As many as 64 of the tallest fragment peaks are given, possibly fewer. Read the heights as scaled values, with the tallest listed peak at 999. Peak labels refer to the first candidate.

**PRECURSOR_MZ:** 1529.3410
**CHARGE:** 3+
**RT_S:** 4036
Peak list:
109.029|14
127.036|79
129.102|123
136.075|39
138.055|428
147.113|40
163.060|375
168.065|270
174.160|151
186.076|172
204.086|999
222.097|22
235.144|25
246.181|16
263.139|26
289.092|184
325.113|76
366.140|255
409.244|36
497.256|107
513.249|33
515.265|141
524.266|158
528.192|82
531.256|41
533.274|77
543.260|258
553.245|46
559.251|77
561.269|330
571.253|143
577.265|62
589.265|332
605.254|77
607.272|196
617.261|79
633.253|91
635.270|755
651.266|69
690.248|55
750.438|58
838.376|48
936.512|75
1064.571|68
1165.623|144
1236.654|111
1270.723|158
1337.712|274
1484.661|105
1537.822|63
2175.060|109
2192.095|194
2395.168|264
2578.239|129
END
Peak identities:
- y1, 147.113
- y2, 246.181
- y3, 409.244
- y4, 524.266
- y6, 750.438
- y7, 936.512
- y8, 1064.571
- y9, 1165.623
- y10, 1236.654
- y11, 1337.712
- y13, 1537.822
- b2, 263.139
- y1-H2O, 129.102
- a2, 235.144
- HexNAc fragment oxonium, 138.055
- HexNAc-2H2O oxonium, 168.065
- HexNAc-H2O oxonium, 186.076
- HexNAc oxonium, 204.086
- HexHexNAc oxonium, 366.140
- Hex2HexNAc oxonium, 528.192
- Y0, 2192.095
- Y1, 2395.168
- imm. Y, 136.075
Call: YVYNDTVTATQWLIDYVK with an N-glycan of about 2394 Da, composition not settled (good, 90%)
Observed mass: 4585.001 Da

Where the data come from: Proteins were proteolysed with trypsin.